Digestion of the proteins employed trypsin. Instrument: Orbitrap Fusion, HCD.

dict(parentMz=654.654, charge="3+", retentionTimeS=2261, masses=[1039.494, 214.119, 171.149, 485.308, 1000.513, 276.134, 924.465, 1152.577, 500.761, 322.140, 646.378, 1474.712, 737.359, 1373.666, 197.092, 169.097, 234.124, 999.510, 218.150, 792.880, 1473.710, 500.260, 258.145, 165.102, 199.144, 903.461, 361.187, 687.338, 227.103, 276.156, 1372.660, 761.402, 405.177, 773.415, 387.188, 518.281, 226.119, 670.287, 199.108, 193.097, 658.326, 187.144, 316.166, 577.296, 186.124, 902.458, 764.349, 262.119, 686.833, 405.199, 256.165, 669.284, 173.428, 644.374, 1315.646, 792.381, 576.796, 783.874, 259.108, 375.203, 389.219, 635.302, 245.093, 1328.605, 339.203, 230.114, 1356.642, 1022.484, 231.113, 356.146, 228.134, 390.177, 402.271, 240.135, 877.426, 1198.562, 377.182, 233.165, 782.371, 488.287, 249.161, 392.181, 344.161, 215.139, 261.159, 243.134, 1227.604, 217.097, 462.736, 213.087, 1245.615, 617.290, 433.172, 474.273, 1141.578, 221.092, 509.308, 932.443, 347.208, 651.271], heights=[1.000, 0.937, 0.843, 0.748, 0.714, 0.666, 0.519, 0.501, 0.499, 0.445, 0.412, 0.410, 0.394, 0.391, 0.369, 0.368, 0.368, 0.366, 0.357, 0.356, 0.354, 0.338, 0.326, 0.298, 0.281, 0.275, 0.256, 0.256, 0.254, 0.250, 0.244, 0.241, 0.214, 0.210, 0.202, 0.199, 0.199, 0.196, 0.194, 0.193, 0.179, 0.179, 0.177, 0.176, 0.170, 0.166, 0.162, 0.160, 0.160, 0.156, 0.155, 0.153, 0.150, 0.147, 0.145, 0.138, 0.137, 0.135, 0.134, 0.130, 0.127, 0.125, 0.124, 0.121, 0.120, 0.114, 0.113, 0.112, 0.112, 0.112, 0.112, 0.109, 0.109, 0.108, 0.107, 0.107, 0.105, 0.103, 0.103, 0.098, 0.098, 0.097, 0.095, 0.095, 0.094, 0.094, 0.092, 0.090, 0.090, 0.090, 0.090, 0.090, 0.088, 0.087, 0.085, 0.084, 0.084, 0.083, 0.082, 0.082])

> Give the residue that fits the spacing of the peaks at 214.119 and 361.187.
The gap amounts to 147.068; the matching residue is phenylalanine (F) at residue mass 147.068.

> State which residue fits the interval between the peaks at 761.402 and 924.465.
The observed gap, 163.063, agrees with the residue mass of tyrosine (Y), 163.063.

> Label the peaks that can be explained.
y(2) at 276.156; y(3) at 405.199; y(4) at 518.281; y(5) at 646.378; y(6) at 761.402; y(7) at 924.465; y(7)^2 at 462.736; y(8) at 1039.494; y(9) at 1152.577; y(9)^2 at 576.796; y(10) at 1315.646; y(10)^2 at 658.326; y(11) at 1372.660; y(11)^2 at 686.833; y(12) at 1473.710; y(12)^2 at 737.359; b(2) at 214.119; b(3) at 361.187; y(2)-18 at 258.145; y(3)-18 at 387.188; y(13)-17^2 at 792.880; b(2)-17 at 197.092; b(3)-17 at 344.161; a(2) at 186.124; internal TGY at 322.140; internal FQT at 377.182; internal NFQ at 390.177; internal YID at 392.181; y(9)^2 isotope at 577.296; y(11)^2 isotope at 687.338; y(11) isotope at 1373.666; y(12) isotope at 1474.712

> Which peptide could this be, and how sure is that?
- VNFQTGYIDYDKLEEK (prob. 99%)

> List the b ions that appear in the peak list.
b2 and b3.

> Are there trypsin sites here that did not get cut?
1 altogether: after K12.

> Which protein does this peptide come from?
Serine hydroxymethyltransferase (BVRB_3g065510, A0A0J8FG73, Beta vulgaris), residues 161 to 176.

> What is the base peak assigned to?
The ion y(8) gives the peak at m/z 1039.494; it corresponds to the last 8 residues (DYDKLEEK), charge 1+.